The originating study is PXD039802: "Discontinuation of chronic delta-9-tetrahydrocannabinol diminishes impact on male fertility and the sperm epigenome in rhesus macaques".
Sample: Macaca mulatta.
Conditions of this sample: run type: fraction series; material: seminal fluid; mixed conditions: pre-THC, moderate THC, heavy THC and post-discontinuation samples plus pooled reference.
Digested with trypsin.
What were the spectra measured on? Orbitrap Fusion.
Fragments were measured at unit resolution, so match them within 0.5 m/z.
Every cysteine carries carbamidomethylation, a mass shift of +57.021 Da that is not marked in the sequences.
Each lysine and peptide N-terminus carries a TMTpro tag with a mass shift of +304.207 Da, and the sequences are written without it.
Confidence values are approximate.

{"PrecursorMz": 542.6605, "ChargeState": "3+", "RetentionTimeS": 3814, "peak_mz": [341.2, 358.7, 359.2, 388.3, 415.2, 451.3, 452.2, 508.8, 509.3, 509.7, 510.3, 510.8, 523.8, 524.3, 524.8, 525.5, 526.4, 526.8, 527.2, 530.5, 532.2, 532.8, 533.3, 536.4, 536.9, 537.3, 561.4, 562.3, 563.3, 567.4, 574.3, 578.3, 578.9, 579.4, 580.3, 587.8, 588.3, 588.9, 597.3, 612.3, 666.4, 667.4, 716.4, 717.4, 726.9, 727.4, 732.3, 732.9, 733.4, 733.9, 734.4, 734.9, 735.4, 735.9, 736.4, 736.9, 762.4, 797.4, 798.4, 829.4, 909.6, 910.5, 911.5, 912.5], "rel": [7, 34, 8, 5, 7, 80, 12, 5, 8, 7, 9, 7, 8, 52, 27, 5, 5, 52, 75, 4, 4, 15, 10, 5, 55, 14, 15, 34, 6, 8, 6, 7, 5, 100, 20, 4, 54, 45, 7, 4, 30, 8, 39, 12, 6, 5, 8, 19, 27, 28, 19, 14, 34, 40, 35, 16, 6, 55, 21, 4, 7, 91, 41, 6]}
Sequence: VYVMLHQK, almost certain
Formula: C63[13C]14H126N14[15N]4O17S; Calculated monoisotopic mass: 1624.9620 Da; Error: -1.4 ppm; Share of listed intensity explained: 53%; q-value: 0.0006; Species: Macaca mulatta; Precursor neutral mass: 1624.960 Da
Labelled peaks: 579.4: y2, 910.5: b5, 451.3: y1, 536.9: prec-H2O³⁺, 797.4: b4, 588.3: b7²⁺, 524.3: b6²⁺, 911.5: b5 M+1, 716.4: y3, 358.7: y3²⁺, 666.4: b3, 798.4: b4 M+1, 580.3: y2 M+1, 561.4: y2-H2O, 452.2: y1 M+1, 717.4: y3 M+1, 667.4: b3 M+1, 567.4: b2, 415.2: y4²⁺, 829.4: y4, 530.5: y6²⁺